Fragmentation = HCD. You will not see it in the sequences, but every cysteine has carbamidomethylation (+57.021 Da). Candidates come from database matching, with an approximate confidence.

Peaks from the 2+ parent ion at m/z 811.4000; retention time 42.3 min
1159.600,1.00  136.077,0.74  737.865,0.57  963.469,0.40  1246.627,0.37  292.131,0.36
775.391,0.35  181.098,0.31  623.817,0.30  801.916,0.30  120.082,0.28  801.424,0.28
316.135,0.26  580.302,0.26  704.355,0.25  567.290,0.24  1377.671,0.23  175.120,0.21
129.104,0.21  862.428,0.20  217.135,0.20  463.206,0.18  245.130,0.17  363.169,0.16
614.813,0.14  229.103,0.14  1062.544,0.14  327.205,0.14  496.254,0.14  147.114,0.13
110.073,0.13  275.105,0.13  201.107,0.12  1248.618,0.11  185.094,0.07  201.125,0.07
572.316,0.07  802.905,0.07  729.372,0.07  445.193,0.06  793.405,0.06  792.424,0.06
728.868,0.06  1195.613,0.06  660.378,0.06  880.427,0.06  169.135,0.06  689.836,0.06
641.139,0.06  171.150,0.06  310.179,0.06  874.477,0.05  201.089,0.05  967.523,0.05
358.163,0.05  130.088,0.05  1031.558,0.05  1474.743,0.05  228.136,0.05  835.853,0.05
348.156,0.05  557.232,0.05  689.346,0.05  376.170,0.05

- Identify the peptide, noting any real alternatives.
  FPMSPVTSAHAGTYR
Estimated probability: 0.99

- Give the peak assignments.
  175.12 is y1 +R, 496.25 is y4 +GTY, 567.29 is y5 +A, 704.36 is y6 +H, 775.39 is y7 +A, 862.43 is y8 +S, 963.47 is y9 +T, 1062.54 is y10 +V, 1159.60 is y11 +P, 580.30 is y11^2+, 1246.63 is y12 +S, 623.82 is y12^2+, 1377.67 is y13 +M, 689.35 is y13^2+, 1474.74 is y14 +P, 737.87 is y14^2+, 245.13 is b2 +FP, 376.17 is b3 +M, 463.21 is b4 +S, 614.81 is y12-H2O^2+, 728.87 is y14-H2O^2+, 358.16 is b3-H2O, 445.19 is b4-H2O, 217.14 is a2, 185.09 is SP internal, 201.11 is PM-CO internal, 201.13 is VT internal, 229.10 is PM internal, 316.14 is PMS internal, 110.07 is imm(H), 120.08 is imm(F), 136.08 is imm(Y), 729.37 is y14-H2O^2+ isotope

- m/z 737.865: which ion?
  The peak at m/z 737.865 comes from y14^2+, that is, the last 14 residues (PMSPVTSAHAGTYR), charge 2+.

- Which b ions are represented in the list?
  b2, b3 and b4.

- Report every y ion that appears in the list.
  y1, y4, y5, y6, y7, y8, y9, y10, y11, y12, y13 and y14.

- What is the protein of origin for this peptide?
  Leukocyte immunoglobulin-like receptor subfamily A member 3 (LILRA3, Q8N6C8), residues 382 to 396; number of other genes with the same peptide: 4.